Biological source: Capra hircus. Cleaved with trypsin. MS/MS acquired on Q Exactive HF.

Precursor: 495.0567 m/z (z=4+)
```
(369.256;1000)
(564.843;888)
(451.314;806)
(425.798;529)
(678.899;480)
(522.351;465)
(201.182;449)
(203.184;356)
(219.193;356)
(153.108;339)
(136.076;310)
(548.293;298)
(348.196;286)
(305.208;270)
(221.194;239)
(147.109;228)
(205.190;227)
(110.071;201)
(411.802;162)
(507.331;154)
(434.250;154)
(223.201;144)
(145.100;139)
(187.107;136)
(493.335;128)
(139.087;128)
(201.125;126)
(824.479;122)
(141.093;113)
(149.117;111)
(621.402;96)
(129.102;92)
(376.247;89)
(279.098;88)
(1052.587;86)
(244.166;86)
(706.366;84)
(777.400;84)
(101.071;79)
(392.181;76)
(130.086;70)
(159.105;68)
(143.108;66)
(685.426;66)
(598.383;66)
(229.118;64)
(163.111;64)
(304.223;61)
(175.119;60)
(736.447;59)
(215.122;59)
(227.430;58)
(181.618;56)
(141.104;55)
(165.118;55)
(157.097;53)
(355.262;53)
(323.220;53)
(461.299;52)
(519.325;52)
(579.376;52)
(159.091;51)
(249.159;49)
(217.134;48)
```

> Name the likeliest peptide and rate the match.
#1 [iTRAQ8plex]-K[iTRAQ8plex]LYDIDVAK[iTRAQ8plex], firm

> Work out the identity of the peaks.
369.256 = b_1++, 564.843 = b_4++, 451.314 = y_1, 425.798 = b_2++, 678.899 = b_6++, 522.351 = y_2, 136.076 = immonium Y, 305.208 = cleaved tag, 507.331 = b_3++, 392.181 = internal LYD, 229.118 = internal DI, 736.447 = y_4

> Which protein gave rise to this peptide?
Large ribosomal subunit protein uL23 (RPL23A, A0A452FJM2), residues 115 to 123 (other genes whose proteins hold it: 7).

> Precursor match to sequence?
Theoretical m/z = 495.0591, thus error = -4.9 ppm.

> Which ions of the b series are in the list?
b1, b2, b3, b4 and b6.

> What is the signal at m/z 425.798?
The signal at m/z 425.798 is annotated b_2++: the first 2 residues (KL), charge 2+.